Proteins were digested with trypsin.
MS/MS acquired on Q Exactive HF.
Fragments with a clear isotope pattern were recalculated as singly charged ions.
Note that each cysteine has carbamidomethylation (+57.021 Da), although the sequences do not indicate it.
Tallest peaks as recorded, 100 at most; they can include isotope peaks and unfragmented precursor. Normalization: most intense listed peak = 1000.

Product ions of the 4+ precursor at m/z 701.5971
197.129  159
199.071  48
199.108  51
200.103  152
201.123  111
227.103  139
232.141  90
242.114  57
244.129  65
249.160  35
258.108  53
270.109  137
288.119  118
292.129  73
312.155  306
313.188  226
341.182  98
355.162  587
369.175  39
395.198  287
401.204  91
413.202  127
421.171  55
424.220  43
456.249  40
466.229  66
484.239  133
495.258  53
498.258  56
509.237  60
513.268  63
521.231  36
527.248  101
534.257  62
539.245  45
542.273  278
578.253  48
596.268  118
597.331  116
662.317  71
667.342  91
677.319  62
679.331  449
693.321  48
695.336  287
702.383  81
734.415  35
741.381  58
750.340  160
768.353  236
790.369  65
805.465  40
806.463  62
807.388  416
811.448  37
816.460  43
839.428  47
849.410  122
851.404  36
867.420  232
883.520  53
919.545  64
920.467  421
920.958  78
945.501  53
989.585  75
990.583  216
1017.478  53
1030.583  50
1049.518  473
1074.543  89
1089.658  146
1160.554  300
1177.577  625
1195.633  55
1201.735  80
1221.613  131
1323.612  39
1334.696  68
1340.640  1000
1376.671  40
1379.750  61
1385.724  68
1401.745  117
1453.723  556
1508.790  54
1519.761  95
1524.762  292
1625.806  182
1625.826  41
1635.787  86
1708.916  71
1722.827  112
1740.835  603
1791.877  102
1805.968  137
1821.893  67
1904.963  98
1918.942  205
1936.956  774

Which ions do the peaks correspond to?
232.14 -> y2 +GR, 542.27 -> y4 +FY, 679.33 -> y5 +H, 807.39 -> y6 +Q, 920.47 -> y7 +I, 1049.52 -> y8 +E, 1177.58 -> y9 +Q, 1340.64 -> y10 +Y, 1453.72 -> y11 +L, 1524.76 -> y12 +A, 1625.81 -> y13 +T, 1740.84 -> y14 +D, 1936.96 -> y16 +PV, 527.25 -> b5, 768.35 -> b8 +PSG, 867.42 -> b9 +V, 790.37 -> y6-NH3, 1323.61 -> y10-NH3, 1722.83 -> y14-H2O, 1821.89 -> y15-H2O, 1918.94 -> y16-H2O, 509.24 -> b5-H2O, 693.32 -> b7-H2O, 750.34 -> b8-H2O, 849.41 -> b9-H2O, 1160.55 -> b12-H2O, 839.43 -> a9, 197.13 -> internal VP, 199.11 -> internal PE-CO, 227.10 -> internal PE, 242.11 -> internal PSG, 244.13 -> internal SGV, 258.11 -> internal EQ, 270.11 -> internal DTA-H2O, 288.12 -> internal DTA, 292.13 -> internal YQ, 312.16 -> internal PVD, 341.18 -> internal PSGV, 355.16 -> internal PEQ, 401.20 -> internal DTAL, 413.20 -> internal PVDT, 421.17 -> internal YQE, 484.24 -> internal PVDTA, 534.26 -> internal LYQE, 539.25 -> internal PEQPS, 596.27 -> internal PEQPSG

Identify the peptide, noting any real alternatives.
TAPEQPSGVPVDTALYQEIQHFYGR
Conf.: 0.99
Alternative assignments: -